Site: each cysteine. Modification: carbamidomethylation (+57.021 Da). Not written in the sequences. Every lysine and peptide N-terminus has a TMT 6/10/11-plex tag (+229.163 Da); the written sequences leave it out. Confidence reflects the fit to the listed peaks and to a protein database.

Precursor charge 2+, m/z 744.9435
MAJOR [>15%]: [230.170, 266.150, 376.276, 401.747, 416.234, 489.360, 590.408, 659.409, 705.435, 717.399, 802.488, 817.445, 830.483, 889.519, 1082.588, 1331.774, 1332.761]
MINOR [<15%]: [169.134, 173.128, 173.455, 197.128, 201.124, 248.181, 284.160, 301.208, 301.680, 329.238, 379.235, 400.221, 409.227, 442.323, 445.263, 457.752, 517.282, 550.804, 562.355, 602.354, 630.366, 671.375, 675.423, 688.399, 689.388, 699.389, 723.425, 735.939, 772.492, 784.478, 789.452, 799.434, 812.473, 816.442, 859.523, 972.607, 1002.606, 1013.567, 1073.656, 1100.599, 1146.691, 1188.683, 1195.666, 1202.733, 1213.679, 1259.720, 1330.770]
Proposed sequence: ADTLSLPWK
Conf.: high, 99%
Modified residues: only the fixed ones
Monoisotopic mass: 1487.8754 Da
Bonds covered: 8 of 8
From protein: Dynein axonemal heavy chain 17 (DNAH17, Q9UFH2)
Precursor neutral mass: 1487.872 Da
What each peak is: 230.170 is intact tag, 301.208 is b1, 376.276 is y1, 416.234 is b2, 517.282 is b3, 562.355 is y2, 630.366 is b4, 659.409 is y3, 699.389 is b5-H2O, 717.399 is b5, 735.939 is p-H2O++, 772.492 is y4, 802.488 is a6, 812.473 is b6-H2O, 830.483 is b6, 859.523 is y5, 972.607 is y6, 1073.656 is y7, 1188.683 is y8

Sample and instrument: The sample was sourced from Homo sapiens. The peptides result from digestion with trypsin. Instrument: Orbitrap Fusion, HCD.